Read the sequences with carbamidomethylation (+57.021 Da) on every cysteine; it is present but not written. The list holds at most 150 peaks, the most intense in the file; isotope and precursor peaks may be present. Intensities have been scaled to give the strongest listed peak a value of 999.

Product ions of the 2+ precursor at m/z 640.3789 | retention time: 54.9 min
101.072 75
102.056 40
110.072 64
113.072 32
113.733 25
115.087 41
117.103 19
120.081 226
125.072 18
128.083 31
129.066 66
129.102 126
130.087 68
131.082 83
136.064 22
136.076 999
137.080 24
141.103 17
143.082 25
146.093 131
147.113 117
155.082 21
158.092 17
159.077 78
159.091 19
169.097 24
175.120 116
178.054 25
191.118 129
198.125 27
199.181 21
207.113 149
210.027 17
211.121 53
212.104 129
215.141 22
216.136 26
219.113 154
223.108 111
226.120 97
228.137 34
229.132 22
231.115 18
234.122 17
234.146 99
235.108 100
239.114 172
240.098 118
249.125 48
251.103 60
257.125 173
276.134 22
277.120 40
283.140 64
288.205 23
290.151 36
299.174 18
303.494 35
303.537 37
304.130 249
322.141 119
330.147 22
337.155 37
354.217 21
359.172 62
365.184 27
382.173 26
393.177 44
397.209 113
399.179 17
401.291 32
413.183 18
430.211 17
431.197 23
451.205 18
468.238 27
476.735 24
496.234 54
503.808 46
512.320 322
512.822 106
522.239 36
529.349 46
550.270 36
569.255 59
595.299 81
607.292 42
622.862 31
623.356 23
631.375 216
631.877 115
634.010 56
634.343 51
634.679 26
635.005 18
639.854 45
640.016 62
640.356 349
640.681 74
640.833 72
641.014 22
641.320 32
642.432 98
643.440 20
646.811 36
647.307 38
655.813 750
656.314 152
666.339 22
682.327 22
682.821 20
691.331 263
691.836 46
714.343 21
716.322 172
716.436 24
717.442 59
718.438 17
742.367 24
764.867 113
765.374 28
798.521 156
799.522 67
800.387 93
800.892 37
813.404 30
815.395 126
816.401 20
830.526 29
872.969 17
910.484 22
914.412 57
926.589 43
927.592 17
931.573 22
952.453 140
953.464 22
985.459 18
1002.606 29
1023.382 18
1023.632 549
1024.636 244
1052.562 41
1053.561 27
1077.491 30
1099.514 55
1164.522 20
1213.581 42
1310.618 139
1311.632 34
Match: QQPQGVLQLLR
Estimated confidence: firm, 99%
Modified residues: none; Chemical formula: C56H98N18O16; Monoisotopic mass: 1278.7408 Da; Matched intensity: 25%; Bond coverage: 8 of 10; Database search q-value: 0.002; Source protein: Flagellin (KB449_35815, A0ABT6TU15); Neutral mass: 1278.743 Da; Order not shown by the fragments: G5-V6
Peak labels:
| m/z | ion |
|---|---|
| 101.072 | a1 |
| 158.092 | y1-17 |
| 175.120 | y1 |
| 229.132 | a2 |
| 239.114 | b2-18 |
| 240.098 | b2-17 |
| 257.125 | b2 |
| 283.140 | internal PQG |
| 288.205 | y2 |
| 337.155 | b3-17 |
| 401.291 | y3 |
| 503.808 | y9-17(2+) |
| 512.320 | y9(2+) |
| 512.822 | y9(2+) isotope |
| 522.239 | b5-17 |
| 529.349 | y4 |
| 623.356 | internal PQGVLQ |
| 631.375 | parent-18(2+) |
| 631.877 | parent-18(2+) isotope |
| 642.432 | y5 |
| 643.440 | y5 isotope |
| 798.521 | y7 |
| 799.522 | y7 isotope |
| 926.589 | y8 |
| 927.592 | y8 isotope |
| 1023.632 | y9 |
| 1024.636 | y9 isotope |

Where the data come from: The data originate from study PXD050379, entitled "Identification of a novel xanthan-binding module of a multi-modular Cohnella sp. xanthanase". Derived from Cohnella sp. A xanthan-degrading Cohnella sp. isolate from spoiled food thickener was grown on LB, glucose mineral medium or xanthan mineral medium. Culture supernatant secretomes (three biological replicates per medium) were compared by label-free proteomics to find xanthan-induced enzymes, leading to the xanthanase CspXan9 and its novel CBM66 xanthan-binding module. The sample: strain: 56 VKM B-36720; genome: JAZDQE000000000; material: culture supernatant (secretome); extract: in-gel tryptic digest. Digestion enzyme: trypsin. Fragmentation by HCD; spectra measured on Q Exactive HF.